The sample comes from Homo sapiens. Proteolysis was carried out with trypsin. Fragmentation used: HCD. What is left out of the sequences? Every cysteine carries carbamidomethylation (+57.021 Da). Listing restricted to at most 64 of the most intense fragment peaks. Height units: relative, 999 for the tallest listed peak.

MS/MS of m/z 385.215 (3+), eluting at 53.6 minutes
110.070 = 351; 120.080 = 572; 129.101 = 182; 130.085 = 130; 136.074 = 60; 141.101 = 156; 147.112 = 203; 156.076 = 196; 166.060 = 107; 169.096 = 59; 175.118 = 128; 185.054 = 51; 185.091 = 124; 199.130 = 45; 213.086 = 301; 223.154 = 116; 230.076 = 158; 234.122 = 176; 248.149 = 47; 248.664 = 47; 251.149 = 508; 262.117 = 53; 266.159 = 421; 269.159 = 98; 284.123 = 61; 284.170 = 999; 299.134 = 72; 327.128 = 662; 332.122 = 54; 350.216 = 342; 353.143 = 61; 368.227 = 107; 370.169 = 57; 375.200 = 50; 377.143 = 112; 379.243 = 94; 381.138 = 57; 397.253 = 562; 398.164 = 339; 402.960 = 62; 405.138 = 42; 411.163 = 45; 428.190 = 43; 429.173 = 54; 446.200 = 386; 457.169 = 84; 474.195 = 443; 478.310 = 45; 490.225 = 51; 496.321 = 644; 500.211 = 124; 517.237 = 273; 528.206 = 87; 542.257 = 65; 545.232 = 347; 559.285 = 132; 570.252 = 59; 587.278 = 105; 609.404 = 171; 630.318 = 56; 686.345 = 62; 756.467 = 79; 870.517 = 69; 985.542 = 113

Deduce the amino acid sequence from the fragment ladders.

The precursor ion (m/z 385.215, charge 3+) has a neutral mass of 1152.623 Da.

Take water plus a proton (19.018) as the start and read the y series from the C-terminus:
y1 147.112: +128.094 = K
y2 284.170: +137.058 = H
y3 397.253: +113.083 = L/I
y4 496.321: +99.068 = V
y5 609.404: +113.083 = L/I
y6 756.467: +147.063 = F
y7 870.517: +114.050 = N
y8 985.542: +115.025 = D
The whole peptide (MH+) lies 168.09 above the last y ion, matching a gap, perhaps A + P

b ladder, read from the N-terminal end, beginning with a proton (1.007):
b2 169.096: +168.089 = a gap, perhaps A + P
b3 284.123: +115.027 = D
b4 398.164: +114.041 = N
b5 545.232: +147.068 = F

Putting the steps together: {168.089}DNFLVLHK. This is not a full sequence. Any L could be I.

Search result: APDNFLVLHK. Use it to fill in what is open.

168.089 Da is AP, whose residues add up to 168.090.
The whole peptide comes to 1152.629 Da, against 1152.623 measured.

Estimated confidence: 0.99
Ion assignments: immonium H 110.07, immonium F 120.08, y1-H2O 129.10, y1-NH3 130.09, a2 141.10, y1 147.11, b2 169.10, internal PD-CO 185.09, y3(2+) 199.13, internal PD 213.09, internal LH-CO 223.15, internal DN 230.08, internal NF-CO 234.12, y4(2+) 248.66, internal LH 251.15, internal NF 262.12, y2-H2O 266.16, b3 284.12, y2 284.17, internal PDN 327.13, internal VLH 350.22, a4 370.17, internal NFL 375.20, internal DNF 377.14, y3-H2O 379.24, b4-NH3 381.14, y3 397.25, b4 398.16, internal PDNF 474.20, y4-H2O 478.31, internal DNFL 490.23, y4 496.32, a5 517.24, b5-NH3 528.21, b5 545.23, internal PDNFL 587.28, y5 609.40, internal PDNFLV 686.35, y6 756.47, y7 870.52, y8 985.54